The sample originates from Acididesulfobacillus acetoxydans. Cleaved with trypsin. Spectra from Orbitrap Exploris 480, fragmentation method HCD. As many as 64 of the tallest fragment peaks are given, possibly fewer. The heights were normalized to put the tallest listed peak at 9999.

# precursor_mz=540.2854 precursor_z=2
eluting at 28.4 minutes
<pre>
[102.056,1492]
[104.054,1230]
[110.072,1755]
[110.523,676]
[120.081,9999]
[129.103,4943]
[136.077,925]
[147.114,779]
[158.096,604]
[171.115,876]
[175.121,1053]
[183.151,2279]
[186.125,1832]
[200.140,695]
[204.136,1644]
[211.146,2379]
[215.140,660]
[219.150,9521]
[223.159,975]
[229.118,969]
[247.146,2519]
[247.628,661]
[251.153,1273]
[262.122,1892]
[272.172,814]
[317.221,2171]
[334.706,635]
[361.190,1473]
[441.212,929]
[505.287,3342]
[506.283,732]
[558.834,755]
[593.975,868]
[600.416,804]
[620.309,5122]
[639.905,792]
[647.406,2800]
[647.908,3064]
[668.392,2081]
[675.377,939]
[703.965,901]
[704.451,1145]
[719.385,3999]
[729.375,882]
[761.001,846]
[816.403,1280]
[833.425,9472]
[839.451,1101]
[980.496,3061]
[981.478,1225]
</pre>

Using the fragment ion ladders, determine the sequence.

Precursor at m/z 540.2854 and 2+, hence neutral mass 1078.556 Da.

y series, C-terminal end first, starting from the mass of water plus a proton (19.018):
y1 147.114: +128.096 = K
y2 204.136: +57.022 = G
y3 317.221: +113.085 = L/I
y5 505.287: +188.066 = a gap, perhaps G + M, or S + T
y6 620.309: +115.022 = D
y7 719.385: +99.076 = V
y8 833.425: +114.040 = N
y9 980.496: +147.071 = F
Beyond the last y ion, up to the whole peptide (MH+): 99.07 = V

Start at 1.007 (a proton) and follow the b series from the N-terminus:
b2 247.146: +246.139 = a gap, perhaps F + V
b3 361.190: +114.044 = N

Sequence with mass gaps: VFNVD[gap 188.066]LGK. Read L as L or I.

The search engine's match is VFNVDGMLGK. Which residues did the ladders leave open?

188.066: GM, 188.062 by calculation
Calculated mass 1078.548 Da; observed 1078.556 Da.

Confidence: high, 99%
Fragment ions: 104.054 immonium M, 120.081 immonium F, 129.103 y1-H2O, 147.114 y1, 171.115 internal-LG, 186.125 y2-H2O, 204.136 y2, 219.150 a2, 247.146 b2, 262.122 internal-FN, 317.221 y3, 361.190 b3, 505.287 y5, 620.309 y6, 719.385 y7, 816.403 y8-NH3, 833.425 y8, 980.496 y9